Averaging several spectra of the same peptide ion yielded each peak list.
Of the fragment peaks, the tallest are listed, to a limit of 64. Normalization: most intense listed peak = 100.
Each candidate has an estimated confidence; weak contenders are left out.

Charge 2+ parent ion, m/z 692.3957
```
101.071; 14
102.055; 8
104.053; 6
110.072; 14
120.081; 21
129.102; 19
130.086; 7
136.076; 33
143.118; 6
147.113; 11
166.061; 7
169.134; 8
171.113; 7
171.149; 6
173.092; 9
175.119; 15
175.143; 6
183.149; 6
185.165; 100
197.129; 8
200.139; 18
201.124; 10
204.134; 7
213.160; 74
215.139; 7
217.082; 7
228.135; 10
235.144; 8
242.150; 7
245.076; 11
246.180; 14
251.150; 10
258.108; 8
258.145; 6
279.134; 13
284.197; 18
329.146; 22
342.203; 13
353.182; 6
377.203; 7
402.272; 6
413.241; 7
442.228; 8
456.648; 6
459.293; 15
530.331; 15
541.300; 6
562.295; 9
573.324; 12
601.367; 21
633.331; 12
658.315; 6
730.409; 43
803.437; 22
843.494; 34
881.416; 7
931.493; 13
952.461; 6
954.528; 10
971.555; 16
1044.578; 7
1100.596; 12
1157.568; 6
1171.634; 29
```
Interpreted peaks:
  102.055 E immonium
  175.119 y1
  200.139 a2
  228.135 b2
  530.331 y4
  541.300 b5
  601.367 y5
  730.409 y6
  843.494 y7
Assignment: LNAEIIEAILER
Confidence: 99%
Other possibilities: -
Cleavages seen: 6 of 11

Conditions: Species of origin: Escherichia coli. The experiment used HCD for fragmentation.